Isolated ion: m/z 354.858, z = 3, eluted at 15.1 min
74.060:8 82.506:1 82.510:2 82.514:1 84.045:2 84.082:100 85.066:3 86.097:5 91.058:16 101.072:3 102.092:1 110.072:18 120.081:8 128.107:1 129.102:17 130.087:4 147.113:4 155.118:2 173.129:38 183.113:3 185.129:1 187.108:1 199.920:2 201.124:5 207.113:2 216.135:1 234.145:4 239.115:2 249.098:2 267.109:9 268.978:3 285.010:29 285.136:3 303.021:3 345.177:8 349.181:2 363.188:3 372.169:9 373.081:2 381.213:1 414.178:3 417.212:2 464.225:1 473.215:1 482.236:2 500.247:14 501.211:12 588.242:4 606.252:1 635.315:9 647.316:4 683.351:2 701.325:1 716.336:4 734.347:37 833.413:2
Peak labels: {"74.060": "y1++", "84.045": "E-H2O immonium", "84.082": "K-NH3 immonium", "110.072": "H immonium", "120.081": "F immonium", "129.102": "y1-H2O", "130.087": "y1-NH3", "147.113": "y1", "216.135": "y2-H2O", "234.145": "y2", "345.177": "y3-H2O", "349.181": "precursor-NH3+++", "363.188": "y3", "372.169": "internal SFH", "414.178": "internal FHE", "417.212": "y7++", "482.236": "y4-H2O", "500.247": "y4", "501.211": "internal SFHE", "647.316": "y5", "683.351": "b6-NH3", "716.336": "y6-H2O", "734.347": "y6", "833.413": "y7"}
Candidates: {"KTVSFHESK": 0.99}
Mods: none; Molecular formula: C47H75N13O15; Monoisotopic mass: 1061.5506 Da; Intensity explained: 63%; Bond coverage: 7 of 8; Order not shown by the fragments: K1-T2

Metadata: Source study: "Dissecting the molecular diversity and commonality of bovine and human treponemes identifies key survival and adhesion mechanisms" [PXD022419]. Experimental condition: organism: Treponema phagedenis; material: cell pellet. The protease here was trypsin. The instrument used was Q Exactive.